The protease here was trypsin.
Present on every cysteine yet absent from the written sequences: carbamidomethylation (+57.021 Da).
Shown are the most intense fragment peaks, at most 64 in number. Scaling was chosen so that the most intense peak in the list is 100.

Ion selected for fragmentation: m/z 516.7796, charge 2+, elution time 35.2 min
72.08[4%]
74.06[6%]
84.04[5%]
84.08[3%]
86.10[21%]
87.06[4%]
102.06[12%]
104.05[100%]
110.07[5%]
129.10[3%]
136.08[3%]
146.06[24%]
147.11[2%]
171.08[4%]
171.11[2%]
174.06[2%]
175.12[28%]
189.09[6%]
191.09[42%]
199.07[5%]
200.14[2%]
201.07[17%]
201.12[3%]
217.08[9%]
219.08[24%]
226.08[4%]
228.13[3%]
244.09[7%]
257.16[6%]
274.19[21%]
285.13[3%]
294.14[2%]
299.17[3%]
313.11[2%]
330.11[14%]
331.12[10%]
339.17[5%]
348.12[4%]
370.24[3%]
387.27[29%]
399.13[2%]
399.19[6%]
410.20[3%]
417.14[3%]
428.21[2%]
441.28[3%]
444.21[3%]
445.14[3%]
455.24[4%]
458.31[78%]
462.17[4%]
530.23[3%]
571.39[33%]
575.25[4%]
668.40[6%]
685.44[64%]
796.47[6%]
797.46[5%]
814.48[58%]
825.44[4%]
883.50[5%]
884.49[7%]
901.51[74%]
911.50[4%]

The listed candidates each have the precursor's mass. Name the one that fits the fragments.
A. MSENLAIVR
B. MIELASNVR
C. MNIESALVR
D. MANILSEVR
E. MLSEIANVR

A; MSENLAIVR. Matching the b and y ions to the spectrum gives 12 for A, 3 for B, 6 for C, 3 for D and 3 for E.

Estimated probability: 0.99
Fragment annotation:
y1: 175.12
y2: 274.19
y3: 387.27
y4: 458.31
y5: 571.39
y6: 685.44
y7: 814.48
y8: 901.51
b2: 219.08
b3: 348.12
b4: 462.17
b5: 575.25
y2-NH3: 257.16
y3-NH3: 370.24
y4-NH3: 441.28
y6-NH3: 668.40
y7-H2O: 796.47
y7-NH3: 797.46
y8-H2O: 883.50
y8-NH3: 884.49
b2-H2O: 201.07
b3-H2O: 330.11
b4-NH3: 445.14
a2: 191.09
internal SE-CO: 189.09
internal SE-H2O: 199.07
internal NL-CO: 200.14
internal SE: 217.08
internal EN-H2O: 226.08
internal NL: 228.13
internal EN: 244.09
internal NLA: 299.17
internal SEN-H2O: 313.11
internal SEN: 331.12
internal ENLA: 428.21
internal SENL: 444.21
imm. V: 72.08
imm. E-H2O: 84.04
imm. L/I: 86.10
imm. N: 87.06
imm. E: 102.06
imm. M: 104.05